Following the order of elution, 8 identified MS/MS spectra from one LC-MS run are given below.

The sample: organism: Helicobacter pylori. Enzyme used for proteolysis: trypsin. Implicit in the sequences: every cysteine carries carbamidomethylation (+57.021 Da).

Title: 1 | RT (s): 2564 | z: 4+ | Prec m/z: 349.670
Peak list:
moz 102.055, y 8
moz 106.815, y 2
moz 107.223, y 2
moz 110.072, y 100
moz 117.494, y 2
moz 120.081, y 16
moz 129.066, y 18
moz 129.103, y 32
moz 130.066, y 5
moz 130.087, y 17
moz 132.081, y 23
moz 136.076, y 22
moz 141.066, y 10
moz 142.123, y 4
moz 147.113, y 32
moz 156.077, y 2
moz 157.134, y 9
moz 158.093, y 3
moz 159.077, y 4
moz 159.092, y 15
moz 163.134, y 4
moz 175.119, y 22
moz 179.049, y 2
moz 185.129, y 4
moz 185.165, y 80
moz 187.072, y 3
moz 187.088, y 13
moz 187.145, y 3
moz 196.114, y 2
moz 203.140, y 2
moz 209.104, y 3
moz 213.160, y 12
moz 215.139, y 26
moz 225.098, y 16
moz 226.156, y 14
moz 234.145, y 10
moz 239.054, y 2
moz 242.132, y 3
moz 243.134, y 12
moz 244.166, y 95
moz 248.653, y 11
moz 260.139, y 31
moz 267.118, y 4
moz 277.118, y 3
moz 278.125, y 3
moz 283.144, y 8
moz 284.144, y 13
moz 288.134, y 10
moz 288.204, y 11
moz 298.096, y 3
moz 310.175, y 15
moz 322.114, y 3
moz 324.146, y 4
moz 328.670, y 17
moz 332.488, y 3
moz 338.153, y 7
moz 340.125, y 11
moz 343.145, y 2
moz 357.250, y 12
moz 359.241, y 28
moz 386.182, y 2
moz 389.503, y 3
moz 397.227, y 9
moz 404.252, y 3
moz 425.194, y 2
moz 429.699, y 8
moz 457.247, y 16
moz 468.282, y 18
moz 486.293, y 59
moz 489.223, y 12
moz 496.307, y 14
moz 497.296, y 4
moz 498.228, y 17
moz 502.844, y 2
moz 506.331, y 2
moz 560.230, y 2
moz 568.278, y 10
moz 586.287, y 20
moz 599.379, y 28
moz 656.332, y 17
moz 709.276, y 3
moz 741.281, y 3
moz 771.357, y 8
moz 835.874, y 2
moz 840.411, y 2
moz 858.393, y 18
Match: ITWHSN(deam)CHALR (0.99)
Modifications: deamidation on N6
Chemical formula: C60H90N20O17S
Theoretical neutral mass: 1394.6514 Da
Matched intensity: 30%
Fragment annotation: {"110.072": "imm(H)", "158.093": "y1-NH3", "159.092": "imm(W)", "175.119": "y1", "187.145": "a2", "215.139": "b2", "248.653": "y4++", "288.204": "y2", "322.114": "int(HSN(deam)-H2O)", "328.670": "y5++", "332.488": "y8+++", "340.125": "int(HSN(deam))", "359.241": "y3", "386.182": "y6++", "425.194": "int(TWH)", "429.699": "y7++", "489.223": "y8-H2O++", "498.228": "y8++", "656.332": "y5", "771.357": "y6", "858.393": "y7"}

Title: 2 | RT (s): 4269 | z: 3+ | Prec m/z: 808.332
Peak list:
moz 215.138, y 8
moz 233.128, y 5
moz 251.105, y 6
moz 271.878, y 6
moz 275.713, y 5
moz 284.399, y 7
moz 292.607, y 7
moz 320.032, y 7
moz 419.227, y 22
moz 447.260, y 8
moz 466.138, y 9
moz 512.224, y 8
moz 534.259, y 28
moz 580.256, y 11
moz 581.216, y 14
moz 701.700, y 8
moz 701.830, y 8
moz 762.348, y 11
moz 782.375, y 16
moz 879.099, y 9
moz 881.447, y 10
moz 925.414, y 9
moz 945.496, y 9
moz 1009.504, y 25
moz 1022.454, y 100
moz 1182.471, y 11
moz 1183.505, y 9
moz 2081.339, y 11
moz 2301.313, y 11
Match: YSSENPSNFNTCPYNNN(deam)GNTK (0.85)
Modifications: deamidation on N17
Chemical formula: C100H143N29O40S
Theoretical neutral mass: 2421.9768 Da
Matched intensity: 50%
Fragment annotation: {"251.105": "b2", "419.227": "y4", "534.259": "y5", "581.216": "b5", "762.348": "y7", "925.414": "y8", "1022.454": "y9", "1182.471": "y10"}

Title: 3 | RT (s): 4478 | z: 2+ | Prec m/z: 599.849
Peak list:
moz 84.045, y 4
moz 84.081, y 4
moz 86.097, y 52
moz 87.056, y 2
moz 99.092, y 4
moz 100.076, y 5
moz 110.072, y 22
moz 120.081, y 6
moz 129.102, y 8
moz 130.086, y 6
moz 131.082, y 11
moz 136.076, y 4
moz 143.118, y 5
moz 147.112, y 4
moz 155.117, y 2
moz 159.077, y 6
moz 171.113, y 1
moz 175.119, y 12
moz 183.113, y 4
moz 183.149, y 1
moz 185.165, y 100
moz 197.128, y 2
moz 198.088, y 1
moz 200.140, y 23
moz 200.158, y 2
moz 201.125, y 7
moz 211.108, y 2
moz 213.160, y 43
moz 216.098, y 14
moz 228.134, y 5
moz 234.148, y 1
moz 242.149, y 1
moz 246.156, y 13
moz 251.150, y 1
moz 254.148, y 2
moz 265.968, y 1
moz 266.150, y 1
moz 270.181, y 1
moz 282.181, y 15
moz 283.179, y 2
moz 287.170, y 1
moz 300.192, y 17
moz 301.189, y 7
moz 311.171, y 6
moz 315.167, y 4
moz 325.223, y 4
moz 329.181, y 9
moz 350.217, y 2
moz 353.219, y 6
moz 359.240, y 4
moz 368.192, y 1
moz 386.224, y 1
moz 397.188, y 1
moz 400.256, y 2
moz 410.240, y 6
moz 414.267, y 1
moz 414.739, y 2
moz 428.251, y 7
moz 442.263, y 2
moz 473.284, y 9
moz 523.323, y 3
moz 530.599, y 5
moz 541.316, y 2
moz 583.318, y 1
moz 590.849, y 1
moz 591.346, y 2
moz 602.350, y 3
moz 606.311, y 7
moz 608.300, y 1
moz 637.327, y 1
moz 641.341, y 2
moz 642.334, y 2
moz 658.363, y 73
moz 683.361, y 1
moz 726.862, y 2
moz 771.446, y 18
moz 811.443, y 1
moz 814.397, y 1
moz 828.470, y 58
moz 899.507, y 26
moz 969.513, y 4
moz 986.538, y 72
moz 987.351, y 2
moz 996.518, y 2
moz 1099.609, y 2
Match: VLSAGLGQNIAR (0.99)
Modifications: none
Chemical formula: C51H91N17O16
Theoretical neutral mass: 1197.6830 Da
Matched intensity: 82%
Specificity: one end was not made by the enzyme
Fragment annotation: {"84.045": "imm(Q-NH3)", "86.097": "imm(L/I)", "87.056": "imm(N)", "131.082": "int(SA-CO)", "143.118": "int(GL-CO)", "159.077": "int(SA)", "171.113": "int(GL)", "175.119": "y1", "183.113": "int(LS-H2O)", "185.165": "a2", "198.088": "int(SAG-H2O)", "200.140": "int(NI-CO)", "201.125": "int(LS)", "213.160": "b2", "216.098": "int(SAG)", "228.134": "int(NI)", "242.149": "int(AGL)", "246.156": "y2", "282.181": "b3-H2O", "300.192": "b3", "329.181": "int(LSAG)", "353.219": "b4-H2O", "359.240": "y3", "386.224": "y7++", "400.256": "a5", "410.240": "b5-H2O", "414.739": "y8++", "428.251": "b5", "473.284": "y4", "523.323": "b6-H2O", "590.849": "parent-H2O++", "641.341": "y6-NH3", "658.363": "y6", "771.446": "y7", "811.443": "y8-NH3", "828.470": "y8", "899.507": "y9", "969.513": "y10-NH3", "986.538": "y10"}

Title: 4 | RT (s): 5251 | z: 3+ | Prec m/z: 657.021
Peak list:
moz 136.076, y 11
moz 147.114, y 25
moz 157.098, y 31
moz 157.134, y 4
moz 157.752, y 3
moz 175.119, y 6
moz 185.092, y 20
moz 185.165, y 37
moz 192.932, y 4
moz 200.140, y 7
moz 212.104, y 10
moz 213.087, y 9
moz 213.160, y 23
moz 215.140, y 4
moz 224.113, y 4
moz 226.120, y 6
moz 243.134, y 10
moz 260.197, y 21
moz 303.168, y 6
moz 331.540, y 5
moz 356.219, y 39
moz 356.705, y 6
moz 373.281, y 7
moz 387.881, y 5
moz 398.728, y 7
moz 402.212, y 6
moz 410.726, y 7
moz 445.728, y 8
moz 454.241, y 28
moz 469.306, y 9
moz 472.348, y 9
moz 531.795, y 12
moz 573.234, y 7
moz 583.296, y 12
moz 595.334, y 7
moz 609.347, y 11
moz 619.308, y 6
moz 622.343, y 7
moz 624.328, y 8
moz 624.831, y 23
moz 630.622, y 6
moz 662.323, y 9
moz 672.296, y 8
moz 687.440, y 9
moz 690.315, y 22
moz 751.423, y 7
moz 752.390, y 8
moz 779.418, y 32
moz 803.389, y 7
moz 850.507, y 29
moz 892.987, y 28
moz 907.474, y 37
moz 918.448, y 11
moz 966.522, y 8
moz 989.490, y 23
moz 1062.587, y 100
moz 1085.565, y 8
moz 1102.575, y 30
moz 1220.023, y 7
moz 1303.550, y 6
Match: SPNQRPVQPDYNTVIIK (0.99)
Modifications: none
Chemical formula: C87H141N25O27
Theoretical neutral mass: 1968.0429 Da
Matched intensity: 62%
Specificity: one end was not made by the enzyme
Fragment annotation: {"136.076": "imm(Y)", "147.114": "y1", "157.098": "a2", "185.092": "b2", "185.165": "int(VI-CO)", "212.104": "int(PN)", "213.087": "int(PD)", "213.160": "int(VI)", "226.120": "int(QP)", "260.197": "y2", "373.281": "y3", "445.728": "b8-NH3++", "454.241": "b8++", "472.348": "y4", "531.795": "y9++", "583.296": "b5", "687.440": "y6", "690.315": "b12-NH3++", "751.423": "a7", "779.418": "b7", "850.507": "y7", "892.987": "y15++", "907.474": "b8", "1062.587": "y9"}

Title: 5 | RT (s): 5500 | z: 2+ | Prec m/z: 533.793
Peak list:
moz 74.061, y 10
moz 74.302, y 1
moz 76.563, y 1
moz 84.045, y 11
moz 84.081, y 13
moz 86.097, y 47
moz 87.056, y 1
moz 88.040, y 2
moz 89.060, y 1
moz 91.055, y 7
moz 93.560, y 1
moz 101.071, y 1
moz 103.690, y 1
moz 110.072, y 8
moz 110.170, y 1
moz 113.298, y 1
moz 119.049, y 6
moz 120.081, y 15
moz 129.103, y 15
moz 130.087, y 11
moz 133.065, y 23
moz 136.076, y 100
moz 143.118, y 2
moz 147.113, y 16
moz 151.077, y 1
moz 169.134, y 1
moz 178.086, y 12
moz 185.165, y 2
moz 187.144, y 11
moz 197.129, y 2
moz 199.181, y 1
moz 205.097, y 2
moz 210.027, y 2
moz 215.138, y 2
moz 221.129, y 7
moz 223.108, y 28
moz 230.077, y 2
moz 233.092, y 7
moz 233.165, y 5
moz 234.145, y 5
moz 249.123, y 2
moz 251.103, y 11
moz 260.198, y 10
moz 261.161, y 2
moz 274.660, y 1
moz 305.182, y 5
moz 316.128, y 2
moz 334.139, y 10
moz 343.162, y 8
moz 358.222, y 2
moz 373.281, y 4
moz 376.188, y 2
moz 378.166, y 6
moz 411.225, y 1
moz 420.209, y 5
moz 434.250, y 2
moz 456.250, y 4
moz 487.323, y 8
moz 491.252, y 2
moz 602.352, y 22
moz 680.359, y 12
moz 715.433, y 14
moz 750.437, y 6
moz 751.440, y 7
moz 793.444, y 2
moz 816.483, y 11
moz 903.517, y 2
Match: YSTLN(deam)NLIK (0.95)
Modifications: deamidation on N5
Chemical formula: C48H79N11O16
Theoretical neutral mass: 1065.5706 Da
Matched intensity: 67%
Fragment annotation: {"74.061": "imm(T)", "84.081": "imm(K-NH3)", "86.097": "imm(L/I)", "87.056": "imm(N)", "129.103": "y1-H2O", "130.087": "y1-NH3", "136.076": "imm(Y)", "147.113": "y1", "187.144": "int(TL-CO)", "197.129": "int(TL-H2O)", "215.138": "int(TL)", "223.108": "a2", "230.077": "int(N(deam)N)", "233.092": "b2-H2O", "251.103": "b2", "260.198": "y2", "334.139": "b3-H2O", "343.162": "int(LN(deam)N)", "358.222": "y6++", "373.281": "y3", "487.323": "y4", "602.352": "y5", "715.433": "y6", "816.483": "y7", "903.517": "y8"}

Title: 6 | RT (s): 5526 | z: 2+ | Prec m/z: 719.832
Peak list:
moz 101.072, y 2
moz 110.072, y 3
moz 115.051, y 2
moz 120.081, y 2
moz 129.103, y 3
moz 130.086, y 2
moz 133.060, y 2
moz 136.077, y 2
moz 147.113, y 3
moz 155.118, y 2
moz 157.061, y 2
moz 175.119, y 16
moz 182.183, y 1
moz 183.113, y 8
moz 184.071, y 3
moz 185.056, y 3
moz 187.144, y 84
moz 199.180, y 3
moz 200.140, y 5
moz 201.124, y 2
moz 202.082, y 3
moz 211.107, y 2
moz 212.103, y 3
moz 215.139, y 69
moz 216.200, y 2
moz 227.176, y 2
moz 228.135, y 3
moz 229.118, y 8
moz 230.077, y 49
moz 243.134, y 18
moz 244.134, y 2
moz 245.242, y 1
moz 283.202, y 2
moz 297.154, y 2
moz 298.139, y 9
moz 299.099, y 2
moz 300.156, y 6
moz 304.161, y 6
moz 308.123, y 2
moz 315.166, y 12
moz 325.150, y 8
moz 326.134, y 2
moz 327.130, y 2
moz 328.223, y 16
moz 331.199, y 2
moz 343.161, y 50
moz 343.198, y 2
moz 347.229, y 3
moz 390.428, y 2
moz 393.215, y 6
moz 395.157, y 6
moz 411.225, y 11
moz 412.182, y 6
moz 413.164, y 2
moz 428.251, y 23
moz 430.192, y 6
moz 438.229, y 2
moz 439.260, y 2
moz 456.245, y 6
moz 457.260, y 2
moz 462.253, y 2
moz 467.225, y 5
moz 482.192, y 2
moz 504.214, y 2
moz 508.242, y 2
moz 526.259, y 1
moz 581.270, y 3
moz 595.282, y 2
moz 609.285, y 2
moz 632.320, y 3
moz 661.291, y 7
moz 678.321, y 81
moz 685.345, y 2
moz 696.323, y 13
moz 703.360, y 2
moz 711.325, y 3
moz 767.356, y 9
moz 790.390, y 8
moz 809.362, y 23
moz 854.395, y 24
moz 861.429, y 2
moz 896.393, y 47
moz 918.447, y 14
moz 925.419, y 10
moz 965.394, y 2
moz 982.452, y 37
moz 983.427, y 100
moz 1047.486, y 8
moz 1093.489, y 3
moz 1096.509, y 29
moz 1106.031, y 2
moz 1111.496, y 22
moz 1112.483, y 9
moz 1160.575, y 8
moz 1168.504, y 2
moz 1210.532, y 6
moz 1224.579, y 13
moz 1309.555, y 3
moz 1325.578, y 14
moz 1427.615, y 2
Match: IN(deam)NLSSMPNYER (0.98)
Modifications: deamidation on N2
Chemical formula: C60H95N17O22S
Theoretical neutral mass: 1437.6558 Da
Matched intensity: 50%
Fragment annotation: {"136.077": "imm(Y)", "175.119": "y1", "200.140": "int(NL-CO)", "201.124": "a2", "202.082": "int(N(deam)N-CO)", "211.107": "b2-H2O", "212.103": "int(PN)", "228.135": "int(NL)", "229.118": "b2", "230.077": "int(N(deam)N)", "304.161": "y2", "315.166": "a3", "325.150": "b3-H2O", "326.134": "b3-NH3", "343.161": "b3", "428.251": "a4", "430.192": "int(N(deam)NLS)", "456.245": "b4", "467.225": "y3", "581.270": "y4", "661.291": "y5-NH3", "678.321": "y5", "711.325": "parent-NH3++", "809.362": "y6", "896.393": "y7", "983.427": "y8", "1096.509": "y9", "1325.578": "y11"}

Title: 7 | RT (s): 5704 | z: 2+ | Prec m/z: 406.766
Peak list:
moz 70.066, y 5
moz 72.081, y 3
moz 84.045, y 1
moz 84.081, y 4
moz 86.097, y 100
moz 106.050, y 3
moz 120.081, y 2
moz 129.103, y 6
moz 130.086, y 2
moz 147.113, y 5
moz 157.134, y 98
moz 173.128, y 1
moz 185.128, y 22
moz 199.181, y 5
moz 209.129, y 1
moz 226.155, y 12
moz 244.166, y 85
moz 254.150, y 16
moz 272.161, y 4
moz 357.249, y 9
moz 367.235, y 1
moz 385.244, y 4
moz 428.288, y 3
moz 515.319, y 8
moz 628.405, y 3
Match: ALLSAIPK (0.99)
Modifications: none
Chemical formula: C38H69N9O10
Theoretical neutral mass: 811.5167 Da
Matched intensity: 96%
Fragment annotation: {"70.066": "imm(P)", "84.081": "imm(K-NH3)", "86.097": "imm(L/I)", "129.103": "y1-H2O", "130.086": "y1-NH3", "147.113": "y1", "157.134": "a2", "185.128": "b2", "226.155": "y2-H2O", "244.166": "y2", "254.150": "int(LSA-H2O)", "272.161": "int(LSA)", "357.249": "y3", "367.235": "b4-H2O", "385.244": "b4", "428.288": "y4", "515.319": "y5", "628.405": "y6"}

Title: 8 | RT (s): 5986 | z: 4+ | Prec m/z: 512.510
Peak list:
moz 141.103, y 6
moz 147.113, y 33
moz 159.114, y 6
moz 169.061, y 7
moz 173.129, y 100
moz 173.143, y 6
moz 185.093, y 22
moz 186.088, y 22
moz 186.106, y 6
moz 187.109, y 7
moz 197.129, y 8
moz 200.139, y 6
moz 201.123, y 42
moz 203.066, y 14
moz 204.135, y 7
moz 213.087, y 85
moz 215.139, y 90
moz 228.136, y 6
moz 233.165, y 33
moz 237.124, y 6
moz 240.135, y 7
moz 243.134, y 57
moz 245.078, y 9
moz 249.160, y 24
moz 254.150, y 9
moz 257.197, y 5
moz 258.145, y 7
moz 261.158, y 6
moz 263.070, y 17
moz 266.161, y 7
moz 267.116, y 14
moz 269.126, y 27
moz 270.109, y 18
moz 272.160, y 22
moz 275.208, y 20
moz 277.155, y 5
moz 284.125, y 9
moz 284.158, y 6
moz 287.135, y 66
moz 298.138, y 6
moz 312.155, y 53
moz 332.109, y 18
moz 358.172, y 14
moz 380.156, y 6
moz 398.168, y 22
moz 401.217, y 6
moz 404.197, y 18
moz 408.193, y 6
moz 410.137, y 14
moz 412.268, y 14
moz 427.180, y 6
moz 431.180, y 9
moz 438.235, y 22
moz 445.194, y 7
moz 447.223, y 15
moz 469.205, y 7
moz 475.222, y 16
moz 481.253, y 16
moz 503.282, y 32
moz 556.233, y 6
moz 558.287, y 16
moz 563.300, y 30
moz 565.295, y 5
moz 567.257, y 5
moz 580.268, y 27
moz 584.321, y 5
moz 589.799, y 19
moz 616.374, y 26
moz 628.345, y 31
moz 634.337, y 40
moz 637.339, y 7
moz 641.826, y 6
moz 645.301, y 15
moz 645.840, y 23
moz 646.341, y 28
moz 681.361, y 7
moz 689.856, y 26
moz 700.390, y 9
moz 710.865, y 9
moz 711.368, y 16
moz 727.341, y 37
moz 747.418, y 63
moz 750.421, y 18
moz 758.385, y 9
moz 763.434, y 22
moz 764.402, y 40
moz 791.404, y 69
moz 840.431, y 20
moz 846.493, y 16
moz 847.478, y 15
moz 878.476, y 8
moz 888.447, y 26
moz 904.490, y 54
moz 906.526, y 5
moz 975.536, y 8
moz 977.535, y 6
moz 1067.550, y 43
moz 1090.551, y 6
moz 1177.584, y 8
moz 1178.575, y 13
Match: SLAPDGQPDVYLYDTHKK (0.99)
Modifications: none
Chemical formula: C92H139N23O30
Theoretical neutral mass: 2046.0058 Da
Matched intensity: 31%
Specificity: one end was not made by the enzyme
Fragment annotation: {"147.113": "y1", "173.129": "a2", "201.123": "b2", "254.150": "b3-H2O", "257.197": "y2-H2O", "270.109": "int(PDG)", "272.160": "b3", "275.208": "y2", "284.125": "int(APD)", "312.155": "int(PDV)", "398.168": "int(PDGQ)", "412.268": "y3", "475.222": "int(PDVY)", "628.345": "y5", "689.856": "y11++", "791.404": "y6", "888.447": "y15++", "904.490": "y7", "1067.550": "y8"}